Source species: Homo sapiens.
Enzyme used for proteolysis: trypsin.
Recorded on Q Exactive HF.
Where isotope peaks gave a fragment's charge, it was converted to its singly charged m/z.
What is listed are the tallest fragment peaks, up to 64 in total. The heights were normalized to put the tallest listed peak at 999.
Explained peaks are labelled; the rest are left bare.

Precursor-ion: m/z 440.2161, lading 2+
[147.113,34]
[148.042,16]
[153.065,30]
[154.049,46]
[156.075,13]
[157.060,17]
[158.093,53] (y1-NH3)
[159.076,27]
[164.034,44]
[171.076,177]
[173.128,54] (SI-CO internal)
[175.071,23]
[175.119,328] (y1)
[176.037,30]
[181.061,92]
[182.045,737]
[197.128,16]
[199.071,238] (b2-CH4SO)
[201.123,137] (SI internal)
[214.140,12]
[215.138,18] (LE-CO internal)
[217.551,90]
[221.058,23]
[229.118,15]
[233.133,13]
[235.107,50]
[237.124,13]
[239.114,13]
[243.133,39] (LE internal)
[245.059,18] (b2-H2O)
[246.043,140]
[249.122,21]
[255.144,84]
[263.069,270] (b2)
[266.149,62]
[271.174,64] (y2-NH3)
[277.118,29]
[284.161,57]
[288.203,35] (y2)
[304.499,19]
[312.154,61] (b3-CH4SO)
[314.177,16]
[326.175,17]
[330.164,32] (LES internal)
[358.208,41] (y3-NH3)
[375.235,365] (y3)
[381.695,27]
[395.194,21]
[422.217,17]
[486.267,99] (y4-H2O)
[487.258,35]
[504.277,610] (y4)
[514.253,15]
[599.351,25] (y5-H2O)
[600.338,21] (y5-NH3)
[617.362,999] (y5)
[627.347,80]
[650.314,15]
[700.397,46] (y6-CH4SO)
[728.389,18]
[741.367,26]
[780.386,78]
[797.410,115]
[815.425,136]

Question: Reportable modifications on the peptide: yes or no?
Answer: Yes: oxidation on M2.

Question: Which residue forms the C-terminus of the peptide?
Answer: It is arginine (R).

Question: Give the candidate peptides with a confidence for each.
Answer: DM[Oxidation]LESIR
How sure: 99%
Other possibilities: none close

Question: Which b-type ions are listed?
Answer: b2.

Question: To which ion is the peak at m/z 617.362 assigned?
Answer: Assignment for m/z 617.362: y5, i.e. the last 5 residues (LESIR), charge 1+.